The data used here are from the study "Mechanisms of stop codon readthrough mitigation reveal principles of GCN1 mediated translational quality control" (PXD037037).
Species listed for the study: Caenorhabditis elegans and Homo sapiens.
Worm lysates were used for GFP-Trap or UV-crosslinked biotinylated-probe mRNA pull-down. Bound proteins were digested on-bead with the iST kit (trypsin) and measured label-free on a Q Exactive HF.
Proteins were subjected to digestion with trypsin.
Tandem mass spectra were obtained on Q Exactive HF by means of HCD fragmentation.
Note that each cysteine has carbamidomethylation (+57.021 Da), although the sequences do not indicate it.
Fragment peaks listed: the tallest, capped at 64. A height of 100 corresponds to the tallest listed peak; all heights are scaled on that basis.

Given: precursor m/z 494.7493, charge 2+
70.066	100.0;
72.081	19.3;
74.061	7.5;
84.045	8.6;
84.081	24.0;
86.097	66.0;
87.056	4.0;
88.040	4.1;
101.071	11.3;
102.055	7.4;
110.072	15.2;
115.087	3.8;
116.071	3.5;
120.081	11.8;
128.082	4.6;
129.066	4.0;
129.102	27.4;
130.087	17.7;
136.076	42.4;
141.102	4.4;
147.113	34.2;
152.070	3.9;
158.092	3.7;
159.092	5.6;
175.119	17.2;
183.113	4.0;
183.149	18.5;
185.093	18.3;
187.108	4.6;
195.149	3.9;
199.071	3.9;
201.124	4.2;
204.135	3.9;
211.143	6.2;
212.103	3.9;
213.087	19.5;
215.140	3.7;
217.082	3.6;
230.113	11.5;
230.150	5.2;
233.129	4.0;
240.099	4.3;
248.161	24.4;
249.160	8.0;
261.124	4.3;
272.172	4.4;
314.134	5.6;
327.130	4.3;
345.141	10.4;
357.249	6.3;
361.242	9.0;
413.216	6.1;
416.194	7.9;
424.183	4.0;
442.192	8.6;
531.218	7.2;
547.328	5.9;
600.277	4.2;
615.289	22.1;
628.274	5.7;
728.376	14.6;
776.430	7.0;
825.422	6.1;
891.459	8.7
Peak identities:
y1: 175.119
y4: 615.289
y5: 728.376
y6: 825.422
y6^2: 413.216
b2: 261.124
y1-NH3: 158.092
a2: 233.129
Imm-P: 70.066
Imm-L/I: 86.097
Imm-N: 87.056
Imm-Y: 136.076
Match: YPINYYR, strong
Mass error: +2.7 ppm
Bonds covered: 4 of 6
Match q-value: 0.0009
Taxon: Caenorhabditis elegans
Precursor neutral mass: 987.484 Da
Order taken from the database: N4-Y6